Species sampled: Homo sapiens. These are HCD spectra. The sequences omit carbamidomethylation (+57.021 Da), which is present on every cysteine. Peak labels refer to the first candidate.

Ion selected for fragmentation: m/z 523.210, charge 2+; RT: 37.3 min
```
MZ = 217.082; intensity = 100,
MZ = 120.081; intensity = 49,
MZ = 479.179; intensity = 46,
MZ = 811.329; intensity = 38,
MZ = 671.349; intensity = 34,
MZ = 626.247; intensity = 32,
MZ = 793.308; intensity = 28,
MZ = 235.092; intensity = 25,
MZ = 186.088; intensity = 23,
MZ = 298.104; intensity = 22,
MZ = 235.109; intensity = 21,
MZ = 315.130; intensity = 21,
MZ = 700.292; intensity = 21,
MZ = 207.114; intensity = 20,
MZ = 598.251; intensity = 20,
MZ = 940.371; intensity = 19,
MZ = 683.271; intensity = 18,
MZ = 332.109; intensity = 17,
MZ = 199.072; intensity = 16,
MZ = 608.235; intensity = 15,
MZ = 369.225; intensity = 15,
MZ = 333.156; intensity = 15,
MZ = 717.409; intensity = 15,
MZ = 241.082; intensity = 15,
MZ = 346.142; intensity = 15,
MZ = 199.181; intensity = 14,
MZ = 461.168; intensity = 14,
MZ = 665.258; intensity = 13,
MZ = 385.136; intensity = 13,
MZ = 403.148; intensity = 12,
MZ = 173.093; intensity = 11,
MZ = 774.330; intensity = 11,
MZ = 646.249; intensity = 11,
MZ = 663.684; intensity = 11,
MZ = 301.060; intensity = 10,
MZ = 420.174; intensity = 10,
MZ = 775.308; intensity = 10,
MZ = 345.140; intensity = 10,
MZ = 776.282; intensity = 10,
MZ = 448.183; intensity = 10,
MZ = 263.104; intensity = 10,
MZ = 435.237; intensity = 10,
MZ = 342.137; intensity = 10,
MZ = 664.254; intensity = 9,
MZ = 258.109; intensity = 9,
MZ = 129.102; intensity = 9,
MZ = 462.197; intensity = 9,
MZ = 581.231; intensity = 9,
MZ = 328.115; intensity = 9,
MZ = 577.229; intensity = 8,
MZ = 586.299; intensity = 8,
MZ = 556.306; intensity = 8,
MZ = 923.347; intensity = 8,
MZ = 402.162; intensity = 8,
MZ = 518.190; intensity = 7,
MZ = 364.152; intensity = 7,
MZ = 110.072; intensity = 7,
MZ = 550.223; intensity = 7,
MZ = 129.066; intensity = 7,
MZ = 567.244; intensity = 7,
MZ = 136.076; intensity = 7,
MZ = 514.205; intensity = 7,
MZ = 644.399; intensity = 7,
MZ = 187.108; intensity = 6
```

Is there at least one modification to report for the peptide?
Modifications to report: none.

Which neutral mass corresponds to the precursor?
1044.405 Da, found by subtracting 1.00728 from the m/z and multiplying the difference by 2.

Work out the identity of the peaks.
y2 = 235.092 | y4 = 420.174 | y5 = 567.244 | b2 = 235.109 | b3 = 364.152 | b4 = 479.179 | b5 = 626.247 | b6 = 683.271 | b7 = 811.329 | b8 = 940.371 | y2-H2O = 217.082 | y3-H2O = 345.140 | y4-H2O = 402.162 | y4-NH3 = 403.148 | y6-H2O = 664.254 | b3-H2O = 346.142 | b4-H2O = 461.168 | b5-H2O = 608.235 | b6-H2O = 665.258 | b8-NH3 = 923.347 | a2 = 207.114 | a5 = 598.251 | precursor-H2O++ = 514.205 | GQ internal = 186.088 | QE internal = 258.109 | DF internal = 263.104 | GQE internal = 315.130 | SED internal = 332.109 | FGQ internal = 333.156 | DFGQ internal = 448.183 | FGQE internal = 462.197 | imm. F = 120.081

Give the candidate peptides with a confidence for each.
FSEDFGQES
Posterior probability: 99%

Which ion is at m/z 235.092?
For m/z 235.092, the assignment is y2: the last 2 residues (ES), charge 1+.

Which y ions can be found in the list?
y2, y4 and y5.